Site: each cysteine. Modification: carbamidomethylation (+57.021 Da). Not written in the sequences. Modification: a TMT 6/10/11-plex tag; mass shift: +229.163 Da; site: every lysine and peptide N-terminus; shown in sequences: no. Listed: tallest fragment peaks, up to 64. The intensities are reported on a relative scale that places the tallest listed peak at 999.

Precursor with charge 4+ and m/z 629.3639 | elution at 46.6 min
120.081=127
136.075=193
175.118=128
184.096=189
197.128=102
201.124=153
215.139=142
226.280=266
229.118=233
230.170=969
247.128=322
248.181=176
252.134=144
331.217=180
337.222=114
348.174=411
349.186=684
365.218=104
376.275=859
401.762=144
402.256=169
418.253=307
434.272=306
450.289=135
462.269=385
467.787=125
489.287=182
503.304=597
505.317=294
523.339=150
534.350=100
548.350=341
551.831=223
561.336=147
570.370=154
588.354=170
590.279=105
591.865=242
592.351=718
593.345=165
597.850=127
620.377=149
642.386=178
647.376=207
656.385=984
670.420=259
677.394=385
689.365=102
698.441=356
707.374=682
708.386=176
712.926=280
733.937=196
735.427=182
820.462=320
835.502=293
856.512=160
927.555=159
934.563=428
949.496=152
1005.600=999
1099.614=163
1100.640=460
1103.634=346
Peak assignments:
- 230.170: whole tag
- 252.134: PPG internal
- 349.186: PPPG internal
- 365.218: VAPP internal
- 376.275: y1
- 418.253: b6(2+)
- 462.269: PPPGI internal
- 467.787: b7(2+)
- 503.304: b8(2+)
- 505.317: y2
- 551.831: b9(2+)
- 561.336: PPPGIV internal
- 592.351: y3
- 677.394: b12(2+)
- 689.365: y4-H2O
- 698.441: b5
- 707.374: y4
- 733.937: b13(2+)
- 820.462: y5
- 835.502: b6
- 934.563: b7
- 949.496: y6
- 1005.600: b8
Best candidate: AVVAQHVAPPPGIVEIDSEK
ID confidence: 99%
Formula: C108[13C]8H190N26[15N]2O33; Monoisotopic mass: 2513.4259 Da; Mass error: +0.2 ppm; Backbone bonds with an ion: 13 of 19; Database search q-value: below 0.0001; Precursor neutral mass: 2513.426 Da; Residues the ladder does not order: A1-Q5, P10-G12

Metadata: Derived from Homo sapiens. Sample conditions: strain: SaOS-2; material: osteosarcoma cells; tmt mix: MST4 overexpression and empty vector control, three replicates each. Digestion enzyme: trypsin. Acquisition details: instrument Orbitrap Fusion, fragmentation HCD.